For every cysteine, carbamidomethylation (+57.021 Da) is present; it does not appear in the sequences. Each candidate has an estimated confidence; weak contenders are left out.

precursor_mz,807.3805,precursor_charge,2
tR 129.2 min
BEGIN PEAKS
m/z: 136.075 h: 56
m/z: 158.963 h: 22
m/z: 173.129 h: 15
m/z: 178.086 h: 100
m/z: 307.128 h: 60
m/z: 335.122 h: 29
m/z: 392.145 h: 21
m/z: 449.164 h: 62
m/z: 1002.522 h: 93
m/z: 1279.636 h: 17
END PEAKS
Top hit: (+42.01)-YEGGYPALTEVMNK
Probability correct: 0.40
Lower-ranked matches: none in contention
Observed mass: 1612.746 Da
Ion assignments:
BEGIN PEAKS
m/z: 136.075 h: 56 id: immonium Y
m/z: 158.963 h: 22 id: none
m/z: 173.129 h: 15 id: none
m/z: 178.086 h: 100 id: a1+
m/z: 307.128 h: 60 id: a2+
m/z: 335.122 h: 29 id: b2+
m/z: 392.145 h: 21 id: b3+
m/z: 449.164 h: 62 id: b4+
m/z: 1002.522 h: 93 id: y9+
m/z: 1279.636 h: 17 id: y12+
END PEAKS

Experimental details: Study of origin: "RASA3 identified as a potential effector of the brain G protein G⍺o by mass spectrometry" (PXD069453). This sample is of Mus musculus origin. Sample conditions: material: whole brain lysate immunoprecipitate; treatment: control IgG IP; extract: gel plug in-gel tryptic digest. Protease for the digest: trypsin. The measurements were made on Q Exactive Plus.